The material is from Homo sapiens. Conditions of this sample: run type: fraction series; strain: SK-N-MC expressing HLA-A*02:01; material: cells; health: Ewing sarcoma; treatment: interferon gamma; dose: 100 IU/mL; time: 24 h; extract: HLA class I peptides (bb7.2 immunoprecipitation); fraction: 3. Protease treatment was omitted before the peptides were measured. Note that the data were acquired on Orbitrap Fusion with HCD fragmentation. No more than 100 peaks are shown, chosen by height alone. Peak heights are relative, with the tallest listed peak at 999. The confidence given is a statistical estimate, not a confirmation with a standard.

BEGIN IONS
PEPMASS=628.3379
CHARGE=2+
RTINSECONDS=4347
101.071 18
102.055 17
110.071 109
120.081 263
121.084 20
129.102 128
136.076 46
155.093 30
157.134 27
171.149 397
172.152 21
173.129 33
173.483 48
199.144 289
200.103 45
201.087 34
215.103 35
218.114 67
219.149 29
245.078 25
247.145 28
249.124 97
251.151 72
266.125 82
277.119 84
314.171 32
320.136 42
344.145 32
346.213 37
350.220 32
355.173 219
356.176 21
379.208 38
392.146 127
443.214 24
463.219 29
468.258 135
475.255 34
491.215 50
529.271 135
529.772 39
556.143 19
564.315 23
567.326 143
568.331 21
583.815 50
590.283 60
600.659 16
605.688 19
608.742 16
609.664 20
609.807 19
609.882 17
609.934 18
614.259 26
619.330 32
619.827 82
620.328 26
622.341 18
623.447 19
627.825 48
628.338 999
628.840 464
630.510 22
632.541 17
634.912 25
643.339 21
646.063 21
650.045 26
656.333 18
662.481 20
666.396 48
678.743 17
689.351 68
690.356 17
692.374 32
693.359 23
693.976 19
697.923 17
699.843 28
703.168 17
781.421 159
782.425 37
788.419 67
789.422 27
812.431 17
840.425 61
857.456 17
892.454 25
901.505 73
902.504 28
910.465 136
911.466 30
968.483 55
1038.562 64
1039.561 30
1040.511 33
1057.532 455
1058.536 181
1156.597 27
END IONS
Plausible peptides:
1. VVFEDVVLHQA, high
Chemical formula: C58H90N14O17 | Monoisotopic mass: 1254.6608 Da | Error: +0.3 ppm | Share of listed intensity explained: 84% | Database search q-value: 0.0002 | Source protein: Fatty acid synthase (FASN, P49327) | Location: 912-922 | Protein's organism: Homo sapiens
Annotated peaks: immonium Q (101.071) | immonium E (102.055) | immonium H (110.071) | immonium F (120.081) | immonium F iso1 (121.084) | a2 (171.149) | a2 iso1 (172.152) | b2 (199.144) | y2-H2O (200.103) | y2-NH3 (201.087) | int. DV (215.103) | y2 (218.114) | int. VF-CO (219.149) | int. ED (245.078) | int. VF (247.145) | int. FE-CO (249.124) | int. LH (251.151) | int. HQ (266.125) | int. FE (277.119) | int. DVV (314.171) | int. EDV (344.145) | b3 (346.213) | int. VLH (350.220) | y3 (355.173) | y3 iso1 (356.176) | int. LHQ (379.208) | int. FED (392.146) | int. EDVV (443.214) | y4 (468.258) | b4 (475.255) | int. VFED (491.215) | y9 2+ (529.271) | y9 2+ iso1 (529.772) | y5 (567.326) | y5 iso1 (568.331) | b10 2+ (583.815) | b5 (590.283) | precursor-H2O 2+ (619.330) | precursor-NH3 2+ (619.827) | precursor-NH3 2+ iso1 (620.328) | precursor 2+ (628.338) | precursor 2+ iso1 (628.840) | y6 (666.396) | b6 (689.351) | b6 iso1 (690.356) | y7 (781.421) | y7 iso1 (782.425) | b7 (788.419) | b7 iso1 (789.422) | y8-H2O (892.454) | b8 (901.505) | b8 iso1 (902.504) | y8 (910.465) | y8 iso1 (911.466) | b9 (1038.562) | b9 iso1 (1039.561) | y9-NH3 (1040.511) | y9 (1057.532) | y9 iso1 (1058.536) | y10 (1156.597)